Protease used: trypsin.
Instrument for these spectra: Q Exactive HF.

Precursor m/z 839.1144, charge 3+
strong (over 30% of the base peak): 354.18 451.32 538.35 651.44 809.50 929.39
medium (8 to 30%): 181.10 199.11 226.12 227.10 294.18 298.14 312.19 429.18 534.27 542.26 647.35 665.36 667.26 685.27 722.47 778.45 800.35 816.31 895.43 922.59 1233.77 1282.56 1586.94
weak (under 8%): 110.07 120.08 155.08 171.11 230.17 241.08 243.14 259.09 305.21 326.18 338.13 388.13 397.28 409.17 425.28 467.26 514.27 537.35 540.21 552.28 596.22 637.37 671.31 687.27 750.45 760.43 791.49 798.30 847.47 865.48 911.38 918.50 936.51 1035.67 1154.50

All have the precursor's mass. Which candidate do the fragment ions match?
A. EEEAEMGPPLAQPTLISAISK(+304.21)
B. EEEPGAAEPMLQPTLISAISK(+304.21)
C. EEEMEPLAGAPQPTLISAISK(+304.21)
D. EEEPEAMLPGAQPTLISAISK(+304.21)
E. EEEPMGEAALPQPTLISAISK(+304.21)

Answer: D (EEEPEAMLPGAQPTLISAISK(+304.21)). b and y ions with a match: 12 for A, 12 for B, 14 for C, 16 for D and 12 for E.

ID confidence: 99%
Ions assigned: y2 (538.35), y5 (809.50), y3 (651.44), y1 (451.32), int(PGAQ) (354.18), b8 (929.39), int(PEA) (298.14), y4 (722.47), b7 (816.31), y6 (922.59), y9 (1233.77), int(EP) (227.10), int(PT-18) (181.10), b6-18 (667.26), int(PEAM) (429.18), b12 (1282.56), int(PEAML) (542.26), b6 (685.27), y13 (1586.94), int(PTL-18) (294.18), int(PT) (199.11), int(QP) (226.12), int(PTL) (312.19), int(PGAQPT) (552.28), b2 (259.09), b8-18 (911.38), b2-18 (241.08), b3 (388.13), b11 (1154.50), int(PTLI) (425.28), b5-18 (596.22), y7 (1035.67), b7-18 (798.30), int(PG) (155.08), intact tag (305.21), int(PT-28) (171.11), y5-18 (791.49)